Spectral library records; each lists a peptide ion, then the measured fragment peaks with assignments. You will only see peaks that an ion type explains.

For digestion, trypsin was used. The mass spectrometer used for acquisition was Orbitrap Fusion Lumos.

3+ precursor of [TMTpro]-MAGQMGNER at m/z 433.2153
175.119	19	y1
186.087	6	internal GQ
286.150	2	y2-H2O
287.134	4	y2-NH3
301.114	2	internal GNE
303.112	3	internal MGN
304.160	6	y2
305.214	14	whole tag
358.660	5	y6-H2O++
401.178	5	y3-NH3
408.260	16	a1
418.203	9	y3
436.255	81	b1
458.199	9	y4-NH3
475.225	100	y4
479.298	5	a2
507.292	52	b2
536.318	2	a3
564.313	40	b3
589.239	5	y5-NH3
606.265	64	y5
664.377	12	a4
675.343	2	b4-NH3
692.372	26	b4
717.297	16	y6-NH3
734.323	4	y6
774.319	9	y7-NH3
791.345	2	y7
845.358	1	y8-NH3
Confidence: firm, 99%